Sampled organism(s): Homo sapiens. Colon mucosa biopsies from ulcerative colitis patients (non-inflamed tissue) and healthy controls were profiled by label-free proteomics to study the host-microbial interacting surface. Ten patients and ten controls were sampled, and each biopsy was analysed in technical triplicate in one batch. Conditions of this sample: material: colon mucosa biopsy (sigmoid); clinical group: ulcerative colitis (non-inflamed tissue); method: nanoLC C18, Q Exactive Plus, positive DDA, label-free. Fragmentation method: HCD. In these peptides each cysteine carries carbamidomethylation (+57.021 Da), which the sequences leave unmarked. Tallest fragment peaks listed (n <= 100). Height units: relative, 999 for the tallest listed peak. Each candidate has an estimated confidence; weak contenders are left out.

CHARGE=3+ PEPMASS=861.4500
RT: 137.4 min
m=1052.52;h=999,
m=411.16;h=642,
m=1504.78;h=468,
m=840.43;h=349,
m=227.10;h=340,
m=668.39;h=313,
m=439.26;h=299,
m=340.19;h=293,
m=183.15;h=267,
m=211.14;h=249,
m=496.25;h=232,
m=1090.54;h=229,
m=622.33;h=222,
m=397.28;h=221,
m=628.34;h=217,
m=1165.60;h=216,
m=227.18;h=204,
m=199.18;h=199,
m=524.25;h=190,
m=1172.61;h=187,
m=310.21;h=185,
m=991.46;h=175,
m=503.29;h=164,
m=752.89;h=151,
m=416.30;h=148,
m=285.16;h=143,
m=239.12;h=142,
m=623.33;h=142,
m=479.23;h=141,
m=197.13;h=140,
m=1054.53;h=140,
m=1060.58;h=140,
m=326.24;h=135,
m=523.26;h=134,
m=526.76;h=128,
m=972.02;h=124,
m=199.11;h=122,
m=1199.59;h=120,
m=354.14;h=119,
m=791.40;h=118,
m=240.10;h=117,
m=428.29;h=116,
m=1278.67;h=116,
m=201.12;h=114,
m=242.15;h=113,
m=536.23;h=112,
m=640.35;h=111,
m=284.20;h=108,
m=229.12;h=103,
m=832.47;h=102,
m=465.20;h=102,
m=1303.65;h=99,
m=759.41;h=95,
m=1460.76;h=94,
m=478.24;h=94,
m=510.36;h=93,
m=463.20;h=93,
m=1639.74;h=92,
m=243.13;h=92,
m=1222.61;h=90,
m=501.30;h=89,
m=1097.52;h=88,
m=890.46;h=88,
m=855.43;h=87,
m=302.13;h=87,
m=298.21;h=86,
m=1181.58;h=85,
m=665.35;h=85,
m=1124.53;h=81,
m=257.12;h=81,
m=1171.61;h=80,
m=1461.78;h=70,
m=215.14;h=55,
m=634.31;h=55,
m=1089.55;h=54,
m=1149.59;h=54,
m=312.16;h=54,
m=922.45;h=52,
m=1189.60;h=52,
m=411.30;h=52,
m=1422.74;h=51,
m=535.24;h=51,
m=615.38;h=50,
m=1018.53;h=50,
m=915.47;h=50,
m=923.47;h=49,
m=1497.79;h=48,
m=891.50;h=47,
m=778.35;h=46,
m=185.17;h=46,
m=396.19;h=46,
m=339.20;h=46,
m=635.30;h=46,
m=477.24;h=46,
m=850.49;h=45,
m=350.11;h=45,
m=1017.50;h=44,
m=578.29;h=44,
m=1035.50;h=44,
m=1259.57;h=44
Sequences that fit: {"QQNGIVPIVEPEILPDGDHDLKR": "90%"}
Mods: none
Chemical formula: C113H184N32O37
Intensity explained: 61%
Order taken from the database: N3-V6, P7-I8, V9-E10, P11-E12, G17-D18, H19-D20, L21-R23
Ions assigned: 416.30 [y3], 668.39 [y5], 840.43 [y7], 478.24 [y8++], 1052.52 [y9], 526.76 [y9++], 1165.60 [y10], 1278.67 [y11], 1504.78 [y13], 752.89 [y13++], 972.02 [y17++], 257.12 [b2], 640.35 [b6], 850.49 [b8], 1035.50 [y9-NH3], 239.12 [b2-H2O], 240.10 [b2-NH3], 354.14 [b3-NH3], 411.16 [b4-NH3], 523.26 [b5-H2O], 524.25 [b5-NH3], 622.33 [b6-H2O], 623.33 [b6-NH3], 832.47 [b8-H2O], 1060.58 [b10-H2O], 1017.50 [b19-H2O++], 183.15 [int PI-CO], 197.13 [int VP], 199.11 [int EP-CO], 199.18 [int IL-CO], 201.12 [int VE-CO], 211.14 [int PI], 215.14 [int EI-CO], 227.10 [int EP], 227.18 [int IL], 229.12 [int VE], 243.13 [int EI], 285.16 [int NGI], 310.21 [int IVP], 340.19 [int PEI], 439.26 [int PIVE], 665.35 [int PIVEPE]